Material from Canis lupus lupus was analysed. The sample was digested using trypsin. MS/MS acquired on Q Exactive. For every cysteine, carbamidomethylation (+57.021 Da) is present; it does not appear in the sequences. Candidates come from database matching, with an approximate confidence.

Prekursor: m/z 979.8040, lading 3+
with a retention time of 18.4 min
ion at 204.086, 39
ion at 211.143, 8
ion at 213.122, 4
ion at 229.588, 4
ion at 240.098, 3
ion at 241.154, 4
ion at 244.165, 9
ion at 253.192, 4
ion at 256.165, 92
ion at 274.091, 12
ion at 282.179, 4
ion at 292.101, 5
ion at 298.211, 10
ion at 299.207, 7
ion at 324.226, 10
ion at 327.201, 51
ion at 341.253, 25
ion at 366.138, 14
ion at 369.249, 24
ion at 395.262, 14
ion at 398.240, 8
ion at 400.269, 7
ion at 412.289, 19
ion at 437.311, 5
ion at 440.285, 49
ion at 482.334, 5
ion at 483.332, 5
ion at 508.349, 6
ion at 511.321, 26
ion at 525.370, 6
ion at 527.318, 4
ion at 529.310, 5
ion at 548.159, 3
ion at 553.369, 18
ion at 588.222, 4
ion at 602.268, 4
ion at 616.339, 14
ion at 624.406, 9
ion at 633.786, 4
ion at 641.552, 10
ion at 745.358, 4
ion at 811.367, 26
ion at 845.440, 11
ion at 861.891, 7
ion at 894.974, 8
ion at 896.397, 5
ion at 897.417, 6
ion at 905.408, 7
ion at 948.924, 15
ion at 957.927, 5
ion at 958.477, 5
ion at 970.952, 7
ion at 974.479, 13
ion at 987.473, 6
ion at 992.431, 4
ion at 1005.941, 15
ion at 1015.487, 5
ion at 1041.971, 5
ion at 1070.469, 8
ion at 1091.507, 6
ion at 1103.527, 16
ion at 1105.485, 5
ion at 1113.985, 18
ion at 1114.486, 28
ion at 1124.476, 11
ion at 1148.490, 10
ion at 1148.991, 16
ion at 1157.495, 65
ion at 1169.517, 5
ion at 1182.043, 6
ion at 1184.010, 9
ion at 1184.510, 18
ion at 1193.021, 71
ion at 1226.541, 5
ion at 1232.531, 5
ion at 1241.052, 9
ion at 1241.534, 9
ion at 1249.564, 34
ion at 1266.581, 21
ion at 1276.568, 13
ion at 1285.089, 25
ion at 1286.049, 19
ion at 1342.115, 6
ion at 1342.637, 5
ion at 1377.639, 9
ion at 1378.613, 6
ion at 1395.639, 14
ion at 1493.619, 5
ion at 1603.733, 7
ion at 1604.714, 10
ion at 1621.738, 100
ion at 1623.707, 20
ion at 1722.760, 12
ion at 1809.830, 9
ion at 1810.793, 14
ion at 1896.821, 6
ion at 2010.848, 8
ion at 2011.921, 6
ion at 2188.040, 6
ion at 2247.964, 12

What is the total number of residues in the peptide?
Peptide length = 27 residues.

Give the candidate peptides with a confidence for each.
LAALALASSENSSTPEEYEETQSERPK - secure, 99%

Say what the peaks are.
244.165 y(2), 400.269 y(3), 529.310 y(4), 616.339 y(5), 845.440 y(7), 974.479 y(8), 1103.527 y(9), 1266.581 y(10), 1395.639 y(11), 1621.738 y(13), 811.367 y(13)²⁺, 1722.760 y(14), 861.891 y(14)²⁺, 1809.830 y(15), 905.408 y(15)²⁺, 1896.821 y(16), 948.924 y(16)²⁺, 1005.941 y(17)²⁺, 1070.469 y(18)²⁺, 1113.985 y(19)²⁺, 1157.495 y(20)²⁺, 1193.021 y(21)²⁺, 1249.564 y(22)²⁺, 1285.089 y(23)²⁺, 256.165 b(3), 369.249 b(4), 440.285 b(5), 553.369 b(6), 624.406 b(7), 1377.639 y(11)-H2O, 1378.613 y(11)-NH3, 1603.733 y(13)-H2O, 1604.714 y(13)-NH3, 896.397 y(15)-H2O²⁺, 1105.485 y(19)-NH3²⁺, 1148.490 y(20)-H2O²⁺, 1148.991 y(20)-NH3²⁺, 1184.010 y(21)-H2O²⁺, 1184.510 y(21)-NH3²⁺, 1241.052 y(22)-NH3²⁺, 1276.568 y(23)-NH3²⁺, 341.253 a(4), 412.289 a(5), 298.211 internal LAL, 327.201 internal AALA, 1114.486 y(19)²⁺ M+1

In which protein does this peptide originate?
Nucleolar protein 56 (NOP56, A0A8C0MD96), residues 454 to 480.

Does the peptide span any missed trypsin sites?
No, none.

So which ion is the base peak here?
Peak at m/z 1621.738, assigned y(13): the last 13 residues (PEEYEETQSERPK), charge 1+.

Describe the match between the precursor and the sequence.
The calculated m/z equals 979.8035; accordingly, the error equals +0.5 ppm.